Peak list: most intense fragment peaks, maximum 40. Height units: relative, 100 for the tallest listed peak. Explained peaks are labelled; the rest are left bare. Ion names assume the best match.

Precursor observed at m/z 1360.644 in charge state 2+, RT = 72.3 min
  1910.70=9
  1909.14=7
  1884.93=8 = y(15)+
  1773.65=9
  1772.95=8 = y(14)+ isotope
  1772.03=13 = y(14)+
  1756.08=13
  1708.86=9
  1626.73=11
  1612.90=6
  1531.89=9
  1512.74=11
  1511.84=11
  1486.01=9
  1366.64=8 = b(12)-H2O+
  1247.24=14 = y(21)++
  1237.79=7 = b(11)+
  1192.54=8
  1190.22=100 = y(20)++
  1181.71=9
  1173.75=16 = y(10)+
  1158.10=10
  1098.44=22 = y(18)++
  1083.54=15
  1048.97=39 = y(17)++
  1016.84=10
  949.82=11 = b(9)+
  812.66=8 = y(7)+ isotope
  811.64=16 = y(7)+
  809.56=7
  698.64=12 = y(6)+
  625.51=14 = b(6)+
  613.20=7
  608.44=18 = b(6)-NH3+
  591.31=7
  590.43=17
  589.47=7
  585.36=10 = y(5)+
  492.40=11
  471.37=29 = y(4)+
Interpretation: NLNPSVPNLC[Carbamidomethyl]QM[Oxidation]YC[Carbamidomethyl]SDLLNPNLK
Probability correct: 99%
Alternative assignments: none
Elemental formula: C115H186N32O38S3
Calculated monoisotopic mass: 2719.2768 Da
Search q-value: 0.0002
Order not fixed by the main ion series: N1-L2, P4-S5, P7-N8, C10-Q11, M12-Y13, C14-D16, P20-K23

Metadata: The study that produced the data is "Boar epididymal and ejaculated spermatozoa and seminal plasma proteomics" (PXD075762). The material is from Sus scrofa domesticus. The study characterises the proteomes of boar epididymal spermatozoa, ejaculated spermatozoa and seminal plasma to identify seminal plasma proteins bound to ejaculated sperm. Pooled samples from several boars were separated by SDS-PAGE into 20 gel bands each, and each band was analysed by nanoLC-MS/MS, in technical triplicate for the sperm samples. Sample conditions: strain: Pietrain; material: epididymal spermatozoa; health: mature fertile; fraction: gel band 18; extract: SDS extraction, SDS-PAGE in-gel tryptic digest. The enzyme used for digestion was trypsin. MS/MS on LTQ Orbitrap Velos, fragmentation by CID. MS2 resolution: low (0.5 m/z tolerance).